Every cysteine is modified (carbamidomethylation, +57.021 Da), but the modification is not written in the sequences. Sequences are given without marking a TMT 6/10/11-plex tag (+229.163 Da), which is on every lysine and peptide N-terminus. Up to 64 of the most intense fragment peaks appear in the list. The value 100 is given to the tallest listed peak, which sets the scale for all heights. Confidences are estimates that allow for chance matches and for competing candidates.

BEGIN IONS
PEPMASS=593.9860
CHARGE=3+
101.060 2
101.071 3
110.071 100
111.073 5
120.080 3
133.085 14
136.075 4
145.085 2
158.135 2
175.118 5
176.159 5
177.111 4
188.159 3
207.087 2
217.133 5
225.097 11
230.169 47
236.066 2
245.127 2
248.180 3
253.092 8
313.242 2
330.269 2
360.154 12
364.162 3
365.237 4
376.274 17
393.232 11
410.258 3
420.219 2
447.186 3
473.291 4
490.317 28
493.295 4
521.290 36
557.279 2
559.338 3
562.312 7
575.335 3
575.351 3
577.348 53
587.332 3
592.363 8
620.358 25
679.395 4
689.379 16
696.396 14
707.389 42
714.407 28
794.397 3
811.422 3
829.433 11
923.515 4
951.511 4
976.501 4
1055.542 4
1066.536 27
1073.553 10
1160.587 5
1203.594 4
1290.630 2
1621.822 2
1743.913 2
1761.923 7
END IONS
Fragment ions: Q immonium = 101.071, H immonium = 110.071, H immonium 13C = 111.073, F immonium = 120.080, Y immonium = 136.075, int HS-H2O = 207.087, int PF-CO = 217.133, int HS = 225.097, intact tag = 230.169, int PF = 245.127, int DH = 253.092, int PFD = 360.154, a1 = 365.237, y1 = 376.274, b1 = 393.232, int SPFD = 447.186, y2-NH3 = 473.291, y2 = 490.317, a2 = 493.295, b2 = 521.290, y3-H2O = 559.338, y3 = 577.348, a3 = 592.363, b3 = 620.358, a4 = 679.395, b4-H2O = 689.379, y4-H2O = 696.396, b4 = 707.389, y4 = 714.407, y5-H2O = 811.422, y5 = 829.433, a6 = 923.515, b6 = 951.511, y6 = 976.501, y7-H2O = 1055.542, b7 = 1066.536, y7 = 1073.553, y8 = 1160.587, b8 = 1203.594, b9 = 1290.630
Potential peptides:
1) YQVSPFDHSNK (confidence 99%)
Molecular formula: C75[13C]8H124N18[15N]2O23 | Theoretical neutral mass: 1778.9357 Da | Precursor mass error: +0.2 ppm | Intensity explained: 87% | Protein's organism: Nematostella vectensis | Precursor neutral mass: 1778.936 Da | Order not fixed by the main ion series: none

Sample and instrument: This sample is of Nematostella vectensis origin. Recorded for this sample: material: decellularized mesoglea (extracellular matrix). Enzymatic digestion was performed using trypsin. Note that the instrument was Q Exactive.